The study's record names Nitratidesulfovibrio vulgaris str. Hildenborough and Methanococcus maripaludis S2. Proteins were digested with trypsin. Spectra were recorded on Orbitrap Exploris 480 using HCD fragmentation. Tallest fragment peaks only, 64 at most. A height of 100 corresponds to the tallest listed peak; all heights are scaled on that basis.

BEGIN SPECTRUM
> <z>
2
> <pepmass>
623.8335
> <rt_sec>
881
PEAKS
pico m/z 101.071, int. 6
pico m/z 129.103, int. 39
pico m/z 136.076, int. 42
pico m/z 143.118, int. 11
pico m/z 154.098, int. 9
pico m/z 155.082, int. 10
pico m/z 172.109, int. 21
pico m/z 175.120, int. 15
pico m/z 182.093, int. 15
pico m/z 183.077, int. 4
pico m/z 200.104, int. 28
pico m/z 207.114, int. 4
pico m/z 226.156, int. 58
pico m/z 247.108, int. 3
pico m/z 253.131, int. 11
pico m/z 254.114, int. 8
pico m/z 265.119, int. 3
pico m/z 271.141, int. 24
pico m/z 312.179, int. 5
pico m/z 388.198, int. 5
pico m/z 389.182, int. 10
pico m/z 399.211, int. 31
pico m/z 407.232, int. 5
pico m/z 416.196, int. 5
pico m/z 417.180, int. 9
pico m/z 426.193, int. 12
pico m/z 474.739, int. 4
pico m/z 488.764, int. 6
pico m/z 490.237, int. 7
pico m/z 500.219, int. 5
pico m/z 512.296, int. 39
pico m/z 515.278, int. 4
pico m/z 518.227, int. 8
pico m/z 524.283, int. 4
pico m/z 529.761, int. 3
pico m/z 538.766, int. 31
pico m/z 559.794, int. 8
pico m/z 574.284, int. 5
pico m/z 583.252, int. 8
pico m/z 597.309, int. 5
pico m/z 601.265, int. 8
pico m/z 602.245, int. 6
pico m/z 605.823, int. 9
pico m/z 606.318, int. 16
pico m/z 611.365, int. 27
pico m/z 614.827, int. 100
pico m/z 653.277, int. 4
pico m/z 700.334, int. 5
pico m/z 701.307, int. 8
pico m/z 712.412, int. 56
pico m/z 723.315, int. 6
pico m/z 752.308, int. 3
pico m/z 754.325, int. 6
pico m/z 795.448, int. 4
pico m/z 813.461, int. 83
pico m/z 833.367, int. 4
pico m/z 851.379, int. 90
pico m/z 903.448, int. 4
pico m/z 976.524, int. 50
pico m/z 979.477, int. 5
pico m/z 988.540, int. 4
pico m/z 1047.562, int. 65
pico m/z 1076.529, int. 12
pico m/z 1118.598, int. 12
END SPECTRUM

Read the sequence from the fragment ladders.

For precursor m/z 623.8335 and charge 2+: neutral mass 1245.652 Da.

y series, read from the C-terminus, starting from water plus a proton (19.018):
y1 175.120: +156.102 = R
y2 312.179: +137.059 = H
y3 399.211: +87.032 = S
y4 512.296: +113.085 = L/I
y5 611.365: +99.069 = V
y6 712.412: +101.047 = T
y7 813.461: +101.049 = T
y8 976.524: +163.063 = Y
y9 1047.562: +71.038 = A
y10 1118.598: +71.036 = A
Remaining mass between the last y ion and MH+: 128.06 = Q

The b series goes from the N-terminus, and its starting value is a proton (1.007):
b2 200.104: +199.097 = a gap that may be A + Q (this step gives no order)
b3 271.141: +71.037 = A

QAAYTTVISHR matches; calculated mass 1245.647 Da. The mass differences alone cannot distinguish L from I.

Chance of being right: 0.99
Annotated peaks: 175.12 (y1) | 312.18 (y2) | 399.21 (y3) | 512.30 (y4) | 611.37 (y5) | 712.41 (y6) | 813.46 (y7) | 407.23 (y7^2) | 976.52 (y8) | 488.76 (y8^2) | 1047.56 (y9) | 524.28 (y9^2) | 1118.60 (y10) | 200.10 (b2) | 271.14 (b3) | 795.45 (y7-18) | 515.28 (y9-18^2) | 182.09 (b2-18) | 183.08 (b2-17) | 253.13 (b3-18) | 254.11 (b3-17) | 416.20 (b4-18) | 417.18 (b4-17) | 518.23 (b5-17) | 101.07 (a1) | 172.11 (a2) | 614.83 (prec-18^2) | 247.11 (YT-18 internal) | 265.12 (YT internal) | 136.08 (Y immonium)